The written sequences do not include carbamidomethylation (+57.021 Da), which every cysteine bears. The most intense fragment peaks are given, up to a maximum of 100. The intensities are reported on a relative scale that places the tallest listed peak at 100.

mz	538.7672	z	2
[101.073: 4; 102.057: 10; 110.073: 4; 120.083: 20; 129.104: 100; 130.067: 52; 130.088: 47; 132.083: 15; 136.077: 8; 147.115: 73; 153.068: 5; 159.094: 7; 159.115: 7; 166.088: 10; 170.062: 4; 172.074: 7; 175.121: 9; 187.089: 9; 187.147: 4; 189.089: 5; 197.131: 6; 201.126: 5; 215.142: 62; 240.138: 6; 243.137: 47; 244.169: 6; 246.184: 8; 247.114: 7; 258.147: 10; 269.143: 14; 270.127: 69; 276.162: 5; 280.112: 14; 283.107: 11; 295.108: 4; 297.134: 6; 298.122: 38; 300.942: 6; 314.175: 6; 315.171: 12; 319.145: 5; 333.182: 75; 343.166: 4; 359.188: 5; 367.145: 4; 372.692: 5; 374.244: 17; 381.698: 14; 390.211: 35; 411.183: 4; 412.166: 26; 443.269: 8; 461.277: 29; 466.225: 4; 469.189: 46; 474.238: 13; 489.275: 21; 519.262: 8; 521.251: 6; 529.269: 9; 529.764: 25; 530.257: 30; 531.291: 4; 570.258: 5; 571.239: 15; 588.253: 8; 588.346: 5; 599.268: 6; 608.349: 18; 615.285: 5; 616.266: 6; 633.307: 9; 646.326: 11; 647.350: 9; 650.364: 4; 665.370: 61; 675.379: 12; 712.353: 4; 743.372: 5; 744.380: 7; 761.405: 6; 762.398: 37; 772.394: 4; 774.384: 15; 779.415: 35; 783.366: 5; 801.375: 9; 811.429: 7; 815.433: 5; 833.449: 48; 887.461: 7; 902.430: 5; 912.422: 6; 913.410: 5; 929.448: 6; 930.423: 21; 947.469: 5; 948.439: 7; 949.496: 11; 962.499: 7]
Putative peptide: [-17.0265]-QWNGFKGEK
Chance of being right: 0.99
Other possibilities: n/a
Modified residues: cyclisation to pyroglutamate on the N-terminus | Formula: C50H69N13O14 | Calculated monoisotopic mass: 1075.5087 Da | Intensity explained: 56% | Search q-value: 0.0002 | Observed mass: 1075.520 Da | Order not fixed by the main ion series: Q1-W2
Fragment ions: y1-18 = 129.104; y3 = 333.182; y1 = 147.115; a2 = 270.127; y6 = 665.370; y1-17 = 130.088; b4 = 469.189; b2 = 298.122; y7^2 = 390.211; y7 = 779.415; precursor-17^2 = 530.257; y4 = 461.277; b3 = 412.166; precursor-18^2 = 529.764; b8 = 930.423; Imm-F = 120.083; y5 = 608.349; y7-17^2 = 381.698; b2-18 = 280.112; y3-18 = 315.171; y2-18 = 258.147; Imm-E = 102.057; b7 = 801.375; y4-18 = 443.269; NG internal = 172.074; Imm-W = 159.094; b5 = 616.266; y7-18 = 761.405; y2 = 276.162; NGF internal = 319.145; b7-18 = 783.366; a8 = 902.430; Imm-Q = 101.073

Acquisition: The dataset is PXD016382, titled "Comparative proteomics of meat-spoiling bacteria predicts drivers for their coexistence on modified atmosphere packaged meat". Sample conditions: material: bacterial cells; medium: meat simulation medium; time: exponential growth phase. Digestion: trypsin. Mass spectrometer Q Exactive HF-X, fragmentation HCD.